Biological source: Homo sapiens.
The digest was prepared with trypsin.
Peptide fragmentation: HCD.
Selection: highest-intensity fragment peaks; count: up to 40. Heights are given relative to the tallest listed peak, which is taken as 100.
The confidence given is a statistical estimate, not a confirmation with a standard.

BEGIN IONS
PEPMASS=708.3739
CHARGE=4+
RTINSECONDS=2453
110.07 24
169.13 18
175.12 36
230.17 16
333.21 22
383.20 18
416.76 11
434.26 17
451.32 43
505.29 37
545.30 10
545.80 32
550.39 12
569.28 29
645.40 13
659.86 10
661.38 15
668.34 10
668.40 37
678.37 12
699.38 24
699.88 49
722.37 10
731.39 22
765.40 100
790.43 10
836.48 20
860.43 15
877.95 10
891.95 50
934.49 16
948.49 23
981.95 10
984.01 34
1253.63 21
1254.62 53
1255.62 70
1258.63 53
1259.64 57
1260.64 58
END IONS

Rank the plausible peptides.
[TMTpro]-EAPEEAQLDRPGQGIAVPVGEAHR - confident

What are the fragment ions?
y1 = 175.12; y5 = 569.28; y6 = 668.34; y7 = 765.40; y7++ = 383.20; b1 = 434.26; b2 = 505.29; b4 = 731.39; b5 = 860.43; b10++ = 722.37; b14++ = 891.95; b15++ = 948.49; b16++ = 984.01; immonium H = 110.07

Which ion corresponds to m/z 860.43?
The peak at m/z 860.43 comes from b5, that is, the first 5 residues (EAPEE), charge 1+.

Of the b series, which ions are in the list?
b1, b2, b4, b5, b10, b14, b15 and b16.

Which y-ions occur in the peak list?
y1, y5, y6 and y7.